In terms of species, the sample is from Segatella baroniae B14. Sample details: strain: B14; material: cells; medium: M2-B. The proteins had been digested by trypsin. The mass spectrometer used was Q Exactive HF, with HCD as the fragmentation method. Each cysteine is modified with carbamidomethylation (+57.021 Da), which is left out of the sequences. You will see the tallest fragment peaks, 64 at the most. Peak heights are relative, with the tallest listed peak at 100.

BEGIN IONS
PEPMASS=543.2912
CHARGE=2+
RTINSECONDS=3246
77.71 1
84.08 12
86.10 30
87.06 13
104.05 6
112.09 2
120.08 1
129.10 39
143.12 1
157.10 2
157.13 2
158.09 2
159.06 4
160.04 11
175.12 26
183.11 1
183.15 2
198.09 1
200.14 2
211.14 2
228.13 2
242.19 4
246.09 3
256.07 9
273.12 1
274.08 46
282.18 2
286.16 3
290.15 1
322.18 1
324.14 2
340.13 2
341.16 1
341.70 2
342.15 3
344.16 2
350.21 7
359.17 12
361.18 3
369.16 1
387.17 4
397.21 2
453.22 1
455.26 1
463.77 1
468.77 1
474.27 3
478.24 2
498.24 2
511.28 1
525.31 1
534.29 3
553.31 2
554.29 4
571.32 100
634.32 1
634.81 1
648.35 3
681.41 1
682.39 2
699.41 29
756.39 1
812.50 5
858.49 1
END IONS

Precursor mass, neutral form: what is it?
(m/z − 1.00728) × 2 = 1084.568 Da.

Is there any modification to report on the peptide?
Yes, it carries formylation on the N-terminus.

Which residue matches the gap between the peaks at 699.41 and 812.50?
Taking the difference yields 113.09, in agreement with leucine or isoleucine (L/I), residue mass 113.08.

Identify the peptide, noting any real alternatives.
[Formyl]-MNIKPLADR (confidence 90%)

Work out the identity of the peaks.
175.12 y1
290.15 y2
361.18 y3
474.27 y4
571.32 y5
286.16 y5^2
699.41 y6
350.21 y6^2
812.50 y7
463.77 y8^2
160.04 b1
274.08 b2
387.17 b3
158.09 y1-NH3
273.12 y2-NH3
344.16 y3-NH3
553.31 y5-H2O
554.29 y5-NH3
681.41 y6-H2O
682.39 y6-NH3
341.70 y6-NH3^2
455.26 y8-NH3^2
256.07 b2-H2O
369.16 b3-H2O
498.24 b4-NH3
246.09 a2
359.17 a3
534.29 prec-H2O^2
183.15 internal-PL-CO
200.14 internal-NI-CO
211.14 internal-PL
228.13 internal-NI
242.19 internal-IK
282.18 internal-PLA
397.21 internal-PLAD
84.08 Imm-K-NH3
86.10 Imm-L/I
87.06 Imm-N
104.05 Imm-M
112.09 Imm-R-NH3